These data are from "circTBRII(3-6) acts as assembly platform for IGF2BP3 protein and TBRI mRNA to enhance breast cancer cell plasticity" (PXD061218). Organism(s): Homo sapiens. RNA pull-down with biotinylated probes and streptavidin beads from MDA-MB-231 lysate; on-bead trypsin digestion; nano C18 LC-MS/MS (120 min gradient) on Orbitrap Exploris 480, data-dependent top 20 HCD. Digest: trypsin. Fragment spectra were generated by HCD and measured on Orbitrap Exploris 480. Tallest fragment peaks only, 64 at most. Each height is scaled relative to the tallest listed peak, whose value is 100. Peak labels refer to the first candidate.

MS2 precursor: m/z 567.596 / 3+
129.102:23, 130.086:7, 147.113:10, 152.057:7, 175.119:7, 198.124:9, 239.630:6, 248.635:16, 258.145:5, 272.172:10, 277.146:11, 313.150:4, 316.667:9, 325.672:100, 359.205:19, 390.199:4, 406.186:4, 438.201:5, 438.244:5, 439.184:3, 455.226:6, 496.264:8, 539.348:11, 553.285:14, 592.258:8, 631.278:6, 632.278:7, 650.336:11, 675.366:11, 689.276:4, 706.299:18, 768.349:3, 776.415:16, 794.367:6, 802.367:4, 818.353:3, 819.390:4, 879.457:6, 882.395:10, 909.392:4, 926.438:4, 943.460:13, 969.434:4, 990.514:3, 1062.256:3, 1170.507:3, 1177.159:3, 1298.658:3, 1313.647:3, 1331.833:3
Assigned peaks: 147.11 -> y1, 390.20 -> y3, 592.26 -> y5, 706.30 -> y6, 819.39 -> y7, 455.23 -> b4, 768.35 -> b7, 882.40 -> b8, 129.10 -> y1-H2O, 130.09 -> y1-NH3, 258.15 -> y2-H2O, 689.28 -> y6-NH3, 438.20 -> b4-NH3
Leading candidate: NPKDPESNINSDNEK 99%
Modifications: none | Elemental formula: C68H109N21O30 | Theoretical neutral mass: 1699.7649 Da | Cleavages seen: 7 of 14 | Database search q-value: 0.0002 | Organism: Homo sapiens | Measured neutral mass: 1699.766 Da | Order not shown by the fragments: N1-D4, P5-S7, S11-D12, N13-E14